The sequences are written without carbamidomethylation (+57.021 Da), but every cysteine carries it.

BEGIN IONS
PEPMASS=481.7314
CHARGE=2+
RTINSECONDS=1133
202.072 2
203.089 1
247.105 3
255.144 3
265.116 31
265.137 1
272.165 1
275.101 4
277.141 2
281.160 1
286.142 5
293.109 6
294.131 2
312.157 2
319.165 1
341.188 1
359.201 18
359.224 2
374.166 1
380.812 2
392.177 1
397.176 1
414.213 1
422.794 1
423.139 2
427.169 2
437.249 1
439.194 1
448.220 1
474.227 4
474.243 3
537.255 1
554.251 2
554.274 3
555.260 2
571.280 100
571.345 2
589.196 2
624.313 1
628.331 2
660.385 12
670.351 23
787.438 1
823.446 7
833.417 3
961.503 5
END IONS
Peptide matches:
- EYVPDSPR	firm, 99%
Modified residues: none
Formula: C42H63N11O15
Monoisotopic mass: 961.4505 Da
Error: -2.3 ppm
Bonds covered: 6 of 7
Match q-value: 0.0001
Species: Caulobacter vibrioides
Annotation:
272.165 → y2
359.201 → y3
474.227 → y4
571.280 → y5
286.142 → y5^2
670.351 → y6
833.417 → y7
293.109 → b2
392.177 → b3
255.144 → y2-NH3
341.188 → y3-H2O
554.251 → y5-NH3
277.141 → y5-H2O^2
275.101 → b2-H2O
374.166 → b3-H2O
265.116 → a2

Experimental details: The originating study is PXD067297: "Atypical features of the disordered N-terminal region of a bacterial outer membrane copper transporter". Material from Caulobacter vibrioides NA1000 was analysed. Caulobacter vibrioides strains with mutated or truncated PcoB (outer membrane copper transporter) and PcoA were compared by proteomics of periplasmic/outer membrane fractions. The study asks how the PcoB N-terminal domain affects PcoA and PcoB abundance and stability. Sample details: strain: NA1000; medium: PYE. The protease here was trypsin. Data acquired on timsTOF Pro.